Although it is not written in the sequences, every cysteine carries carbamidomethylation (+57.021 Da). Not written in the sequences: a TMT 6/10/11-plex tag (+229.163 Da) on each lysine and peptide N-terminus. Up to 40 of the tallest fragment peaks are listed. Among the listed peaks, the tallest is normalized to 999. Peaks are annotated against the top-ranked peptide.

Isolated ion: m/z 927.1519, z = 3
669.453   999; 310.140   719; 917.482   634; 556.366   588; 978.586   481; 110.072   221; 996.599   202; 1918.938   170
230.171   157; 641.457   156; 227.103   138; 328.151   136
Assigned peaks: y7 at 917.482, b3 at 556.366, b4 at 669.453, b7 at 996.599, b7-H2O at 978.586, a4 at 641.457, internal PE at 227.103, internal PET-H2O at 310.140, internal PET at 328.151, tag ion at 230.171
Leading candidate: VLNLPETVVEGTSYMPEQFLQR
Chance of being right: 0.60
Measured neutral mass: 2778.434 Da

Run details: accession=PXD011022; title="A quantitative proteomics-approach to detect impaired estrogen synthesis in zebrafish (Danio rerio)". The sample material stems from Danio rerio. Recorded for this sample: material: testis; time: 21 days exposure. Peptides were generated by digestion with trypsin. The experiment used Q Exactive as its mass spectrometer.